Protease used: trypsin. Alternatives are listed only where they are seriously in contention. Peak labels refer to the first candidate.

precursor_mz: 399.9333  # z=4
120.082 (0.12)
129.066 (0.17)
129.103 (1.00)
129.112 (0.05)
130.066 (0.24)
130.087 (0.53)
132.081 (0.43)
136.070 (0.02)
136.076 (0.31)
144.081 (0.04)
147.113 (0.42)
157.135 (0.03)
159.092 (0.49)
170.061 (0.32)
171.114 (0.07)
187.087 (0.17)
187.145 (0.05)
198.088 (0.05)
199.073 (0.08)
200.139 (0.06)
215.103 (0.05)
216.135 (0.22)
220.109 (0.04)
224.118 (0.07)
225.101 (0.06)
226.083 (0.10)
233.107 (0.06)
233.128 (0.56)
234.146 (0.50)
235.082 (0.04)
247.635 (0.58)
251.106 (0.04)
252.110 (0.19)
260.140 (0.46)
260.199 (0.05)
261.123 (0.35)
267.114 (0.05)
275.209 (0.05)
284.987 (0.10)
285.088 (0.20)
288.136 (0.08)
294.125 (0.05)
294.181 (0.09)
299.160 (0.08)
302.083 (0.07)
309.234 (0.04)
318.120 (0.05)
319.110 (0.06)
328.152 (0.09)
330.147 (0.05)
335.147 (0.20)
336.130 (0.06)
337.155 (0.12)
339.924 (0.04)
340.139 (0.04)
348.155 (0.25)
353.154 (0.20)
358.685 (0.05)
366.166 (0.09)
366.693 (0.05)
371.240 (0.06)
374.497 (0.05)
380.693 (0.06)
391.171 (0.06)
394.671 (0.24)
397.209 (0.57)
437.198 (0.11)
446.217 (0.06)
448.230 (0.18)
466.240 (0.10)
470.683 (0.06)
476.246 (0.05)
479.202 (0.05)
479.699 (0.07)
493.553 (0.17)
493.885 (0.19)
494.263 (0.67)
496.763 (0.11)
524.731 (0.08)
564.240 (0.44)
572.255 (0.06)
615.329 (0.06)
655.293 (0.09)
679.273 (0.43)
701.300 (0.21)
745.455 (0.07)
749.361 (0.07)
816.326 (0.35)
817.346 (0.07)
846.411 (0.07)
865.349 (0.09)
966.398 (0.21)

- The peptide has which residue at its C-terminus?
  Lysine [K].

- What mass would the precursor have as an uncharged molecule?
  The expression (m/z − 1.00728) × 4 evaluates to 1595.704 Da.

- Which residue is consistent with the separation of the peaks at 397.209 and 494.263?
  That is a gap of 97.054, so it matches proline (P) (residue mass 97.053).

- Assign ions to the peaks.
  y1 +K at 147.113, y2 +S at 234.146, y3 +Y at 397.209, y4 +P at 494.263, y4++ at 247.635, y10++ at 655.293, y10+++ at 437.198, y10++++ at 328.152, b2 +TW at 288.136, b7 at 966.398, y1-H2O at 129.103, y1-NH3 at 130.087, y2-H2O at 216.135, y4-H2O at 476.246, a2 at 260.140, int. PYS-H2O at 330.147, int. PYS at 348.155, int. DERY at 564.240, int. RYDH at 572.255, imm(Y) at 136.076, imm(W) at 159.092

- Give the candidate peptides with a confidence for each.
  TWDERYDHPYSK (99%)